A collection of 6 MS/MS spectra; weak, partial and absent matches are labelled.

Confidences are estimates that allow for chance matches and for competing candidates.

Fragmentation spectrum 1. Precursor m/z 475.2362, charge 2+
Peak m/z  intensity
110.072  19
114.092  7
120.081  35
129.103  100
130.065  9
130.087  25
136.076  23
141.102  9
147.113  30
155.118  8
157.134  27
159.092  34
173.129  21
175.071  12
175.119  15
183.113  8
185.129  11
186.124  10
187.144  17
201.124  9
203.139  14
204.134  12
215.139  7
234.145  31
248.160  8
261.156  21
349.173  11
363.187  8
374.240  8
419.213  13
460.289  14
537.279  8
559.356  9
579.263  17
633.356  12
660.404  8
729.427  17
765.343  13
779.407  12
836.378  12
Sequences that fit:
1. IAWTEDSK 99%
Molecular formula: C42H64N10O15
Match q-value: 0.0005
From protein: WD repeat-containing protein 1 (WDR1, F6Z8W0)
Residues: 108-115
Precursor neutral mass: 948.458 Da
Assignments: 129.103 [y1-H2O]; 130.087 [y1-NH3]; 147.113 [y1]; 157.134 [a2]; 159.092 [imm W]; 185.129 [b2]; 234.145 [y2]; 349.173 [y3]; 579.263 [y5]; 765.343 [y6]; 836.378 [y7]

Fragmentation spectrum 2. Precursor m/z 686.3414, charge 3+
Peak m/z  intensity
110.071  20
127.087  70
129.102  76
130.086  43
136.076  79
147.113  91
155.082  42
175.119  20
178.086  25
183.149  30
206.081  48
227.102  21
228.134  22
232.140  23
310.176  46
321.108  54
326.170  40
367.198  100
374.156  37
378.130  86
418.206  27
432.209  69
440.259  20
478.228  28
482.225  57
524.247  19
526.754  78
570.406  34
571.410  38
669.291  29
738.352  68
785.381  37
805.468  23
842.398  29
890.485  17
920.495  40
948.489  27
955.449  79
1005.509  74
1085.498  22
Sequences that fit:
1. DGPRGPTGPIGPP(+15.99)GPAGQP(+15.99)GDK 40%
Precursor neutral mass: 2056.002 Da
Assignments: 129.102 [y1-H2O]; 130.086 [y1-NH3]; 147.113 [y1]; 418.206 [b9^2+]; 432.209 [y4]; 478.228 [y10^2+]; 524.247 [P(+15.99)GPAGQ internal]; 526.754 [y11^2+]; 738.352 [b8]; 785.381 [y8]; 842.398 [y9]; 920.495 [a10]; 948.489 [b10]; 955.449 [y10]; 1005.509 [b11]

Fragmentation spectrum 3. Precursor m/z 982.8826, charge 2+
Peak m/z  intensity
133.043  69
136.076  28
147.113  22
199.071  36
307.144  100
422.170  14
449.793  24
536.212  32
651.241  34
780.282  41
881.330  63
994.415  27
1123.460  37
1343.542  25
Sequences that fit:
1. ESSC(+57.02)GTGYELTEN(+0.98)NDC(+57.02)K 85%
2. ESSC(+57.02)GTGYELTENN(+0.98)DC(+57.02)K 10%
The doubt is over which residue is modified.
Molecular formula: C76H117N21O36S2
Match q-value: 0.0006
From protein: Fibulin-1 (FBLN1, A0A3Q2GXX5)
Residues: 247-263
Precursor neutral mass: 1963.751 Da
Assignments for the first candidate: 133.043 [imm C(cam)]; 136.076 [imm Y]; 147.113 [y1]; 199.071 [b2-H2O]; 307.144 [y2]; 422.170 [y3]; 536.212 [y4]; 651.241 [y5]; 780.282 [y6]; 881.330 [y7]; 994.415 [y8]; 1123.460 [y9]; 1343.542 [y11]

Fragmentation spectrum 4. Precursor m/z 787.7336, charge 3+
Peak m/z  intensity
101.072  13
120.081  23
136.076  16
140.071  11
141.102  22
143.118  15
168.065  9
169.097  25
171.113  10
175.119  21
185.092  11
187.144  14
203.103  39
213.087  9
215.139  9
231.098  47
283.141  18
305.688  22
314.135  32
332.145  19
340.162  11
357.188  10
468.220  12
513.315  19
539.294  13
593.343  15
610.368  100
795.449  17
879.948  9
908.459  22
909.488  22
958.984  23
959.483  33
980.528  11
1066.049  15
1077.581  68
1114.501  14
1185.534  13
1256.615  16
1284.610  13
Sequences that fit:
1. TETITGFQVDAVPANGQPPIQR + a sodium ion in place of a proton (+21.982 Da) (site open) 90%
From protein: Fibronectin (FN1, Q28377)
Residues: 1929-1950
Precursor neutral mass: 2360.179 Da
Assignments: 101.072 [imm Q]; 120.081 [imm F]; 141.102 [PA-CO internal]; 143.118 [AV-CO internal]; 169.097 [PA internal]; 171.113 [AV internal]; 175.119 [y1]; 187.144 [TI-CO internal]; 203.103 [a2]; 213.087 [b2-H2O]; 215.139 [TI internal]; 231.098 [b2]; 283.141 [PAN internal]; 305.688 [y5^2+]; 314.135 [b3-H2O]; 332.145 [b3]; 340.162 [PANG internal]; 468.220 [PANGQ internal]; 513.315 [y4]; 539.294 [y10^2+]; 593.343 [y5-NH3]; 610.368 [y5]; 795.449 [y7]; 879.948 [y16^2+]; 908.459 [y17^2+]; 909.488 [y8]; 958.984 [y18^2+]; 959.483 [b9-H2O]; 980.528 [y9]; 1066.049 [y20^2+]; 1077.581 [y10]; 1114.501 [b10]; 1185.534 [b11]; 1256.615 [a12]; 1284.610 [b12]

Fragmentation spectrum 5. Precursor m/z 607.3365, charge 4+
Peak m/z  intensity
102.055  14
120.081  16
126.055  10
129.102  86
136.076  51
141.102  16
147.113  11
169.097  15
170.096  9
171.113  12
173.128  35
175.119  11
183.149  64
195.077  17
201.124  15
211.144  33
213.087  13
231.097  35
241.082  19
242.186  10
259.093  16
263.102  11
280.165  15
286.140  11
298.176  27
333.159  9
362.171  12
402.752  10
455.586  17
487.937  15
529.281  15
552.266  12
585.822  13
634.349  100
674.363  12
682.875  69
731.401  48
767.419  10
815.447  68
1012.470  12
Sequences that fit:
1. EEPLSLKPAPPPISGPGYRPRPA 90%
Molecular formula: C111H176N30O31
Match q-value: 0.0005
From protein: Fibrinogen beta chain (FGB, F6PH38)
Residues: 58-80
Precursor neutral mass: 2425.317 Da
Assignments: 102.055 [a1]; 136.076 [imm Y]; 169.097 [y2-H2O]; 173.128 [LS-CO internal]; 183.149 [PL-CO internal]; 201.124 [LS internal]; 211.144 [PL internal]; 231.097 [a2]; 241.082 [b2-H2O]; 242.186 [LK internal]; 259.093 [b2]; 280.165 [PLS-H2O internal]; 298.176 [PLS internal]; 455.586 [y13^3+]; 487.937 [y14^3+]; 529.281 [y10^2+]; 585.822 [y11^2+]; 634.349 [y12^2+]; 674.363 [y13-NH3^2+]; 682.875 [y13^2+]; 731.401 [y14^2+]; 815.447 [y16^2+]

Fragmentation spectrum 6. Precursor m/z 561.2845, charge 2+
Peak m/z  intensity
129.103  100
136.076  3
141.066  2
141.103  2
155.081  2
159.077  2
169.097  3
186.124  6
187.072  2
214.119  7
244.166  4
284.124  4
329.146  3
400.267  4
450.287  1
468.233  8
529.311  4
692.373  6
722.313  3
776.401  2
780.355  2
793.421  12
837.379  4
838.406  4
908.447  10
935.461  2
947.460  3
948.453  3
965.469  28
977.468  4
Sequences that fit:
1. (+57.02)-VGDTYERPK 85%
Molecular formula: C48H76N14O17
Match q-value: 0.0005
From protein: Fibronectin (FN1, Q28377)
Residues: 108-116
Precursor neutral mass: 1120.554 Da
Assignments: 129.103 [a1]; 136.076 [imm Y]; 186.124 [a2]; 214.119 [b2]; 244.166 [y2]; 329.146 [b3]; 400.267 [y3]; 529.311 [y4]; 692.373 [y5]; 776.401 [y6-NH3]; 793.421 [y6]; 908.447 [y7]; 947.460 [y8-H2O]; 965.469 [y8]

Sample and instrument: The material is from Equus caballus. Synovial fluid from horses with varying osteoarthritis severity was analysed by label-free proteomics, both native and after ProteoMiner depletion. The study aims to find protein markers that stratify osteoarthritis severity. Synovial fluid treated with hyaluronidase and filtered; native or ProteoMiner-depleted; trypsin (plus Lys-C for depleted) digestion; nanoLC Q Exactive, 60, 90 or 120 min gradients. Peptides were generated by digestion with trypsin. The experiment used Q Exactive as its mass spectrometer.